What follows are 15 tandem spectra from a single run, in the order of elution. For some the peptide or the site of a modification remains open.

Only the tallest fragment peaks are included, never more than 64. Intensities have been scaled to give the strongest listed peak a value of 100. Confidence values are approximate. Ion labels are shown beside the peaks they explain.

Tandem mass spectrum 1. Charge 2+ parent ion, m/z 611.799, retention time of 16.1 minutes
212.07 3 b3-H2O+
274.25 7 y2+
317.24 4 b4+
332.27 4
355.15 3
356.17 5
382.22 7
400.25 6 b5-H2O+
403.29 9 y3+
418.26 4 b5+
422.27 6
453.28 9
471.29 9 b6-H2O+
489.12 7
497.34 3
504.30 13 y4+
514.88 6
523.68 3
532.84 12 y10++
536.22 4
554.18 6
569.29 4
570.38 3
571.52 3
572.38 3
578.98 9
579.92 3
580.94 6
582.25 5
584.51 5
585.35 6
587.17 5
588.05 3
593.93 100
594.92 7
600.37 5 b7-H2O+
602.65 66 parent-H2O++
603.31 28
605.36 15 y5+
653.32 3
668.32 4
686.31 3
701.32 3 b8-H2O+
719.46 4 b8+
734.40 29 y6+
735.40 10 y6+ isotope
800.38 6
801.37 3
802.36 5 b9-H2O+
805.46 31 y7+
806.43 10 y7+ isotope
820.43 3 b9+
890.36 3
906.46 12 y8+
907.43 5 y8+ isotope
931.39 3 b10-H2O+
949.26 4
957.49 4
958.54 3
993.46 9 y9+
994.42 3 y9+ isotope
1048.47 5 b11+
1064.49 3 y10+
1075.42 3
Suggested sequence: GTASTAETTEVR
Assignment confidence: firm, 99%

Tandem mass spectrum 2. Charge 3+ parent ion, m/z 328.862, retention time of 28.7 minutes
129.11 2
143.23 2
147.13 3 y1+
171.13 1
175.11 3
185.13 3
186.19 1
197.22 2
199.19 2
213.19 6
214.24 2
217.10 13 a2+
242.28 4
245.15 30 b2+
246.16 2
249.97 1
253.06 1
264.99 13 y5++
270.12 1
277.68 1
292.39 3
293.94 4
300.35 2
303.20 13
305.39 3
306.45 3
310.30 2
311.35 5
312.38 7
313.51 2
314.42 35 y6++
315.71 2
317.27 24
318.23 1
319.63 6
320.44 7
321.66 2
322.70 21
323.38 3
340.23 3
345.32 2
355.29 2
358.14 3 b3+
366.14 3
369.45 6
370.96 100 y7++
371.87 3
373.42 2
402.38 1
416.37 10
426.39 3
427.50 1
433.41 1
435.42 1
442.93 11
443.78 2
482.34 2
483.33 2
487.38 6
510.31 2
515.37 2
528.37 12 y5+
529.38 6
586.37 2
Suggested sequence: DEIVPVGKK
Assignment confidence: firm, 98%

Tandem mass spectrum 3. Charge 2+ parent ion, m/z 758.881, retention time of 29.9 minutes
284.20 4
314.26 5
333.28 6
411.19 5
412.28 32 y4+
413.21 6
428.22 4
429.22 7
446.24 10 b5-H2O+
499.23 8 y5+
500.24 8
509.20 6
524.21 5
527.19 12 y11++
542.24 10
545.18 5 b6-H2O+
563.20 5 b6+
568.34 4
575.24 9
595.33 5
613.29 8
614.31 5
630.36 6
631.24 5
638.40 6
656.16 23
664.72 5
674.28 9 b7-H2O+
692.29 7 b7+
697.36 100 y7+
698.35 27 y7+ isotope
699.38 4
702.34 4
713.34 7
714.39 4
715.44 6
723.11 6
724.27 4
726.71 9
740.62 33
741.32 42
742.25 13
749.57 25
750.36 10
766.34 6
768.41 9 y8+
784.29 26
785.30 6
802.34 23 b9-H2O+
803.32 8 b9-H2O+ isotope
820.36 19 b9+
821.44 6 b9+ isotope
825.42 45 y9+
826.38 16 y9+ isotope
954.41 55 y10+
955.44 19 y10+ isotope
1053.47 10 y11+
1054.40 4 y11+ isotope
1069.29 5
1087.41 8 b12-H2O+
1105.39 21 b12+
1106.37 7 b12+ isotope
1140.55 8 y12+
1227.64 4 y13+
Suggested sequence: TSTSSVEGAPTSPPAK
Assignment confidence: firm, 99%

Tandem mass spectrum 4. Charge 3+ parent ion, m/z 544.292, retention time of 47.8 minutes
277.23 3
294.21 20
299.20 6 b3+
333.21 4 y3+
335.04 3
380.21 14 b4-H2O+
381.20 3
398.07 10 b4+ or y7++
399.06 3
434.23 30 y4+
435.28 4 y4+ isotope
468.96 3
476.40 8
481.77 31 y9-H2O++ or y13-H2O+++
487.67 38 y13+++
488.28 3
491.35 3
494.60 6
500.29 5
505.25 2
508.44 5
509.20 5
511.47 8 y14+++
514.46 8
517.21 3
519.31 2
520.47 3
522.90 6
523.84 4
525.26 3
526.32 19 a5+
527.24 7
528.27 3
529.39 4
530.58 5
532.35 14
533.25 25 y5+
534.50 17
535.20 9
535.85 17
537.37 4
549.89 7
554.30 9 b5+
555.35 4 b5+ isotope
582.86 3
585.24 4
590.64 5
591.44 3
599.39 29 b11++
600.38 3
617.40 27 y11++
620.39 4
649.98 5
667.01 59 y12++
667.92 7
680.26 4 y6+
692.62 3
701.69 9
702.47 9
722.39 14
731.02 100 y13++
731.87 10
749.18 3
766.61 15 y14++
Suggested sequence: VAQVRPGENFVTSAR
Assignment confidence: firm, 99%

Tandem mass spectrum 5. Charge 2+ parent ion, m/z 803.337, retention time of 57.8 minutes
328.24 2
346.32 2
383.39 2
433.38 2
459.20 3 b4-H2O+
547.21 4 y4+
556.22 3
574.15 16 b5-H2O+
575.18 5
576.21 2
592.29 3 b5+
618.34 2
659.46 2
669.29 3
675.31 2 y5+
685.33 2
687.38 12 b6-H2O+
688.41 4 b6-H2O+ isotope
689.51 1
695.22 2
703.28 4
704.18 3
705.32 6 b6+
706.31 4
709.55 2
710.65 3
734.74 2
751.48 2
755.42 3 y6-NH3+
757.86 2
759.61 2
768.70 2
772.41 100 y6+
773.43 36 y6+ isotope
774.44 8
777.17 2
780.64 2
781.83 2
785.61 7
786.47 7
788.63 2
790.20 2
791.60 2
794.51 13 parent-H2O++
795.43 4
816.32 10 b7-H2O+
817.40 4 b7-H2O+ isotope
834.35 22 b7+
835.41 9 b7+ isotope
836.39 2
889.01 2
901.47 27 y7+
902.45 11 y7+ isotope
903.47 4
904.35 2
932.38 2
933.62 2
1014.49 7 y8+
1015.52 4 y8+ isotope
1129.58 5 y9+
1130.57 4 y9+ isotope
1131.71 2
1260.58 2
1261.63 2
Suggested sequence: ESEMDLEPQNEER
Assignment confidence: firm, 99%

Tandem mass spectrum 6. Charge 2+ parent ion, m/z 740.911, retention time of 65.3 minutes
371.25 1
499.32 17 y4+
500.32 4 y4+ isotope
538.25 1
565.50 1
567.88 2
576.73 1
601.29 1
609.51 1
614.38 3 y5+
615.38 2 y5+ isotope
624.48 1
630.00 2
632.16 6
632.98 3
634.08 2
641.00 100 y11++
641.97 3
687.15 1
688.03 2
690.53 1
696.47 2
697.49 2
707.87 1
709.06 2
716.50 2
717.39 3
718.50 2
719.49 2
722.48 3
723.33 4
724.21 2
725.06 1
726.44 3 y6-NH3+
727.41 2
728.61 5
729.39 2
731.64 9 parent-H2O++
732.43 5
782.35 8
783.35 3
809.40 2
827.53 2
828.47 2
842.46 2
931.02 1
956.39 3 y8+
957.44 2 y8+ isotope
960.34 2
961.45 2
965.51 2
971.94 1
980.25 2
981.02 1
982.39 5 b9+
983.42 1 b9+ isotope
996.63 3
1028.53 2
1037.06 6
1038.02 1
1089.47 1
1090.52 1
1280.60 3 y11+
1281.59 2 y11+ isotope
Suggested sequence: SIPNINVEDPVRK
Assignment confidence: good, 95%

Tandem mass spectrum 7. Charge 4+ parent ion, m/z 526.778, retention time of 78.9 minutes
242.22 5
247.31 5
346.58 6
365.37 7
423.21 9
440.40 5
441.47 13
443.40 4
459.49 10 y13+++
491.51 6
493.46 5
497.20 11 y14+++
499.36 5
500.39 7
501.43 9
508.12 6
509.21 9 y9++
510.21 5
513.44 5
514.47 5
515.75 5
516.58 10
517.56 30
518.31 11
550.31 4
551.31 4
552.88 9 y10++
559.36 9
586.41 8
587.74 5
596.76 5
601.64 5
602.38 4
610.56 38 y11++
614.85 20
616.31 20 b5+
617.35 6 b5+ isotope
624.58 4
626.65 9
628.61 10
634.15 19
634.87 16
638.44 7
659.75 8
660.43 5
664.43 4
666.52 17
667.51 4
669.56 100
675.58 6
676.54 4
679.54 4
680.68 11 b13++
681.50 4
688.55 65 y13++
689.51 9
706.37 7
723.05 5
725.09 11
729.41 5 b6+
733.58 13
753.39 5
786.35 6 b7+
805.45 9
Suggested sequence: SHYDILGVDSDASLKDIKK
Assignment confidence: good, 90%

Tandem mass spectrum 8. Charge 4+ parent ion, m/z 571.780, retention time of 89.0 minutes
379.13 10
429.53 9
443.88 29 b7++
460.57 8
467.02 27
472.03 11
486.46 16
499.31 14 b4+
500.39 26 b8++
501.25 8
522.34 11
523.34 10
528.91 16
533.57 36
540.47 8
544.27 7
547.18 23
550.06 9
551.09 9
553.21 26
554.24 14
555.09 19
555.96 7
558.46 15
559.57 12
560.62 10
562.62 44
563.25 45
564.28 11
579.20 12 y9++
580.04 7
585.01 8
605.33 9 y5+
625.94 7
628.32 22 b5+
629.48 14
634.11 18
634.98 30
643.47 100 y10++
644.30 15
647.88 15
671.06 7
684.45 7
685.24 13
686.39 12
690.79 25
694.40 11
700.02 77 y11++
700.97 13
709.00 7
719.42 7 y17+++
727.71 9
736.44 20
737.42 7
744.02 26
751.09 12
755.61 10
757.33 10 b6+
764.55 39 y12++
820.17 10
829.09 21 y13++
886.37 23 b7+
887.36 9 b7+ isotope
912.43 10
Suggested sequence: KQELEEEIQTHQWGRPEF
Assignment confidence: firm, 99%

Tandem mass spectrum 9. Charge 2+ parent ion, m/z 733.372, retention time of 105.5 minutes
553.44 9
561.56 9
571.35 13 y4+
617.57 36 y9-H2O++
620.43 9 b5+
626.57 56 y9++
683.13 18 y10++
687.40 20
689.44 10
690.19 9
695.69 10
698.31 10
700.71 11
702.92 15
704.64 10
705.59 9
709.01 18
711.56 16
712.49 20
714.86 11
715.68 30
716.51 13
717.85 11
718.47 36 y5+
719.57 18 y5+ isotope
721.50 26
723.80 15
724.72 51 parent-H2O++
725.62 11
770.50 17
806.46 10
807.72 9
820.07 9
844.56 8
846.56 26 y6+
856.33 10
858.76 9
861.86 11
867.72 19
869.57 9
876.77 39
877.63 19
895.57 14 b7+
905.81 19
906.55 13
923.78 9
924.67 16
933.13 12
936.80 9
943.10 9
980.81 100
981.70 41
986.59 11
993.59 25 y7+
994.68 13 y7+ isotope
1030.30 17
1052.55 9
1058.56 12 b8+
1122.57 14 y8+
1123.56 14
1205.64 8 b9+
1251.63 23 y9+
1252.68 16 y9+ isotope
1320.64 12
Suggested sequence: TLEEFKFYFNK
Assignment confidence: firm, 99%

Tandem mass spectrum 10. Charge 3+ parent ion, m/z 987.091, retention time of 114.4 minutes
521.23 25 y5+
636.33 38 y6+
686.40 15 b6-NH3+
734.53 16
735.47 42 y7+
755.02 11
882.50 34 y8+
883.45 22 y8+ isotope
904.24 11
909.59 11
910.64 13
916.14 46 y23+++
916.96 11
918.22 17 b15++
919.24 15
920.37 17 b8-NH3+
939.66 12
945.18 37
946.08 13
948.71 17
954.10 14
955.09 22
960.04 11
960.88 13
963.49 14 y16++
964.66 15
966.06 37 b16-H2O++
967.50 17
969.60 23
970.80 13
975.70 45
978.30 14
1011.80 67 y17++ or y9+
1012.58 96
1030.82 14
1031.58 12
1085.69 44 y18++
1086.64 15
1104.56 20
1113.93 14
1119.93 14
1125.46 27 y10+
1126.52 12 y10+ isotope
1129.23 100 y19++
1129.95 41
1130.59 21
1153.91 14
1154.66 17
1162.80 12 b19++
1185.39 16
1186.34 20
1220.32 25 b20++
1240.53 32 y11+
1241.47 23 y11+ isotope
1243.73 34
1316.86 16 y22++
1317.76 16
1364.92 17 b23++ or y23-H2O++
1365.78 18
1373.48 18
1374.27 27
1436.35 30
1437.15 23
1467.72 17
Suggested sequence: VNNM[+15.9949]DLSFPHQC[+57.0215]FIDNEFVDSSDGR
Assignment confidence: firm, 99%

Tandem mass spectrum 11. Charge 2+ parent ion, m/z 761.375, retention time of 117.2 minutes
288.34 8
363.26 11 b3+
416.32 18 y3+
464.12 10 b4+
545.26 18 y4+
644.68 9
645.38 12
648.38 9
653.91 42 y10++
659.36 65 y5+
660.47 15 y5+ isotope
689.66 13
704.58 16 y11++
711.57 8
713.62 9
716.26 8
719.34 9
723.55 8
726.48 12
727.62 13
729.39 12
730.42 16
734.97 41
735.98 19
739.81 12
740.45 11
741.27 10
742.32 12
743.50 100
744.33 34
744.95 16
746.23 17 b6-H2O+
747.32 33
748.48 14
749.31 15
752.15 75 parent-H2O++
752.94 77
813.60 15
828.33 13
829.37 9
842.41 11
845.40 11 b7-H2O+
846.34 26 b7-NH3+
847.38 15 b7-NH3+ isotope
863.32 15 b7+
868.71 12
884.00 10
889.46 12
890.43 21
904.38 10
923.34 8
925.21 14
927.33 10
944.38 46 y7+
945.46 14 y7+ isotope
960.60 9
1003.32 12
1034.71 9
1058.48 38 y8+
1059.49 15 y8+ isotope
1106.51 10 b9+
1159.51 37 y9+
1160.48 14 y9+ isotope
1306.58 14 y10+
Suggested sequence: NTFTNWVNEQLR
Assignment confidence: firm, 99%

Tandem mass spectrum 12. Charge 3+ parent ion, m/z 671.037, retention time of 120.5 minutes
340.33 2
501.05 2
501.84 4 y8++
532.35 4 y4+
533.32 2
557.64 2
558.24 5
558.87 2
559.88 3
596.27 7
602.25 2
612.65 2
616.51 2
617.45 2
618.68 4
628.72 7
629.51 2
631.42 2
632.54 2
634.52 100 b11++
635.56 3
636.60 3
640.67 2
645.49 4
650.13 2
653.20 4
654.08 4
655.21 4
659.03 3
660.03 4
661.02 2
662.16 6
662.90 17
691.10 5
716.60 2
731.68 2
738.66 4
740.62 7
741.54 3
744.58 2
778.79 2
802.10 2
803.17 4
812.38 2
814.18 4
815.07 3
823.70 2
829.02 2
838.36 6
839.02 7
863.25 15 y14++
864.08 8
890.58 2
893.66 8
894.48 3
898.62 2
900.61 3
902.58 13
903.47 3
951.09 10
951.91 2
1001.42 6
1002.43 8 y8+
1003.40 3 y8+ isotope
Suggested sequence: SAQPVQERLEELVFIPR
Assignment confidence: firm, 98%

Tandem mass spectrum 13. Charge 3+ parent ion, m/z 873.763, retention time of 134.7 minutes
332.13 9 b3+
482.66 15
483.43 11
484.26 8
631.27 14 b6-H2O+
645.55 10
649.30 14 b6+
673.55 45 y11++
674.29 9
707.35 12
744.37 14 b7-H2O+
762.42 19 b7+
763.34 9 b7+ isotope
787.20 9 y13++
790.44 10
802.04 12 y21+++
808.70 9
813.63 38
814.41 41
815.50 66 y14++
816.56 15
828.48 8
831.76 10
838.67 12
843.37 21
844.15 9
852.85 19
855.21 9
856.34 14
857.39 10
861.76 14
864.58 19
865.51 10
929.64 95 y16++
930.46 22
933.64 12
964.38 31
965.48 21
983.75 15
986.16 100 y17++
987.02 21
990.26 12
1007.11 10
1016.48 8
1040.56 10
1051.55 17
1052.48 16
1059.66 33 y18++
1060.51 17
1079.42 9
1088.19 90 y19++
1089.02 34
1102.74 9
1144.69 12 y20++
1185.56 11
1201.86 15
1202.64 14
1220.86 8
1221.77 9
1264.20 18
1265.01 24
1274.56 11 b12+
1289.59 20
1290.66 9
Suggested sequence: SEDLGFILDGNLPNHYTFNPVEK
Assignment confidence: tentative, 45%
Runners-up: SEDLGFILDGNIPNHYTFNPVEK, tentative, 45%
The I/L forms fit the peaks equally well.

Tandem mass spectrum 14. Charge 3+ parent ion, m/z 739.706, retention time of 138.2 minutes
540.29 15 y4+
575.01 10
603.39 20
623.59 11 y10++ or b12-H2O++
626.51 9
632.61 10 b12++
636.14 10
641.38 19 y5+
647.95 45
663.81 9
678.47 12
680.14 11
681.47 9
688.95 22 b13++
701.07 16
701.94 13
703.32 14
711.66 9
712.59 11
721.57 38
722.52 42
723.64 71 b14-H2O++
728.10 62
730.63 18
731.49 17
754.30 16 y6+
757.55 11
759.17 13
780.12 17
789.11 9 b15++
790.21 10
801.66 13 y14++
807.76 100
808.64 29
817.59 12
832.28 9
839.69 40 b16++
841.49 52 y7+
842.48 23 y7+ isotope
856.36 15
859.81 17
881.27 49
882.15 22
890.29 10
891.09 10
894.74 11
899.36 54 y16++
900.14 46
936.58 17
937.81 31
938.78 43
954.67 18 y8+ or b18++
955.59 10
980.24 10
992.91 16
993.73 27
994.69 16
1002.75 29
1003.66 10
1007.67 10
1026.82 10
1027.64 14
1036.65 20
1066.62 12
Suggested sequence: ANSFPVDLGAQYISITETYK
Assignment confidence: good, 90%

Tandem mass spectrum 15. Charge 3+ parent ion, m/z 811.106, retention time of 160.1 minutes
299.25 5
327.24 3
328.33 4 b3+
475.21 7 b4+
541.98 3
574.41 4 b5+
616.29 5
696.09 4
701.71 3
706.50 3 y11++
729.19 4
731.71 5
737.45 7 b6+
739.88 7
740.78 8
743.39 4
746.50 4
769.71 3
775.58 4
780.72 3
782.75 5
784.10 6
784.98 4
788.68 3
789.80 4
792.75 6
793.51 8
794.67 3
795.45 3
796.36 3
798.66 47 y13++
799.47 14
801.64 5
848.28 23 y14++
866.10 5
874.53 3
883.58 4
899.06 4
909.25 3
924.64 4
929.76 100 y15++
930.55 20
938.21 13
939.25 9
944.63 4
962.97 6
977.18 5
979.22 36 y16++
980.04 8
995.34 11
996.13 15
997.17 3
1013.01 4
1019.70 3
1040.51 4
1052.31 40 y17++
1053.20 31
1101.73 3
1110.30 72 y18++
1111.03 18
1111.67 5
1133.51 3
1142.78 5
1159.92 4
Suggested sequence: IVDFVYVPSHIEHILFEVFK
Assignment confidence: firm, 99%

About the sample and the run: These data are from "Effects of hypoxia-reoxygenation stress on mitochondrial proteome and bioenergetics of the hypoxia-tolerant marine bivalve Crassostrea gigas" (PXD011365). Species: Magallana gigas. Recorded for this sample: material: gill mitochondria; extract: phosphoprotein-enriched mitochondrial proteins. Proteins were digested with trypsin. The method of fragmentation was CID. Fragments were measured at unit resolution, so match them within 0.5 m/z.